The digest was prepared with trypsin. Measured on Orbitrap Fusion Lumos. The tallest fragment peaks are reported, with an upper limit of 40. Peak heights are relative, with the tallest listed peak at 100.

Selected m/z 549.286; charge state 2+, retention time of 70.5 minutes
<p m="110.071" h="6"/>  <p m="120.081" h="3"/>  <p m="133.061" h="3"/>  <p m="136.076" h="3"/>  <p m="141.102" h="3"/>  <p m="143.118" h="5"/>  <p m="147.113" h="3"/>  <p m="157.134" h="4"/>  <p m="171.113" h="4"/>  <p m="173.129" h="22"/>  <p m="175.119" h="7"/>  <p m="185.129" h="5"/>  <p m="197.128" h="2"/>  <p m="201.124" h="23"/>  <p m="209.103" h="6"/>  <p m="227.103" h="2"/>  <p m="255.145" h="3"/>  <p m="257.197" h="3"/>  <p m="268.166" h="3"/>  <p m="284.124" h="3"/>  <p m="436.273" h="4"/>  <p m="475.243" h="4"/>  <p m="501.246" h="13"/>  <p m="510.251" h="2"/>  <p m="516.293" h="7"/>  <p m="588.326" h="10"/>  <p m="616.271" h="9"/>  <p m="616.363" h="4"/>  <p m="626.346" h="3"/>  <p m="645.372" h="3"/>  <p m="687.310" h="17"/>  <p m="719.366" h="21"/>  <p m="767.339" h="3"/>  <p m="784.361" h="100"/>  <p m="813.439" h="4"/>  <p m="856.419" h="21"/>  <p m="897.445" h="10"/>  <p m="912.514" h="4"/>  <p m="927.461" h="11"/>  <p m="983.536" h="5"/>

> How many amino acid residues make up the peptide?
9 residues long.

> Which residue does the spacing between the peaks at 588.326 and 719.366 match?
The separation is 131.040, consistent with methionine (M) at residue mass 131.040.

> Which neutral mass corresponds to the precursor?
1096.557 Da, i.e. (m/z − 1.00728) × 2.

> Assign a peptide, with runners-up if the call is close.
1) GIAHMIWNR (confidence 99%)

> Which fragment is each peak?
  110.071 H immonium
  143.118 a2
  171.113 b2
  175.119 y1
  475.243 y3
  510.251 b5
  588.326 y4
  719.366 y5
  856.419 y6
  927.461 y7